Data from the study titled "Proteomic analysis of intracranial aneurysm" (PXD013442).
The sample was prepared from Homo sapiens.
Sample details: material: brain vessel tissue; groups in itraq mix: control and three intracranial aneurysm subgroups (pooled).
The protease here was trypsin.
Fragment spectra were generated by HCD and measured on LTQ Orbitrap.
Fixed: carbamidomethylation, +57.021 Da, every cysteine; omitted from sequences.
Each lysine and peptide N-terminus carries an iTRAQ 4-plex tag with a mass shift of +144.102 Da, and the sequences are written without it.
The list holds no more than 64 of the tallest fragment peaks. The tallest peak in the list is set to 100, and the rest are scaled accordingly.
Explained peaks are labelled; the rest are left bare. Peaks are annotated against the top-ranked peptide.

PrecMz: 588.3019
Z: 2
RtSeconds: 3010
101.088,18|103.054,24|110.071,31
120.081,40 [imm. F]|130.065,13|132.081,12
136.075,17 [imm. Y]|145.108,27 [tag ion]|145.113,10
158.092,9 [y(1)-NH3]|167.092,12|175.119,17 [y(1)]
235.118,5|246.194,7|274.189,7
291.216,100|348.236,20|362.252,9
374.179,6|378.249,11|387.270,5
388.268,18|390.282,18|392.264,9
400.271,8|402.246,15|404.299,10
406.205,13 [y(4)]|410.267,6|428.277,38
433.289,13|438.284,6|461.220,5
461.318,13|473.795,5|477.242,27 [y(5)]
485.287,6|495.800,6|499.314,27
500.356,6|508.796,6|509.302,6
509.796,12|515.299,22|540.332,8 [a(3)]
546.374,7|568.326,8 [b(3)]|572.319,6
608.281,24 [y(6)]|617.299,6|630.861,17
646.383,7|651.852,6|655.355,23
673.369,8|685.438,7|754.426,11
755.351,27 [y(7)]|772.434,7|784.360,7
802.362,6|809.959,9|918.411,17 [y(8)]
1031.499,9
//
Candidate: IYFMAGSSR - 99%
PTMs: only the fixed ones; Chemical formula: C50[13C]3H82N13[15N]O14S; Share of listed intensity explained: 25%; Bond coverage: 6 of 8; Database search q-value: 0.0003; From protein: Endoplasmin (HSP90B1, P14625); Residues: 538-546; Neutral mass: 1174.589 Da; Residues whose order the peaks leave open: G6-S8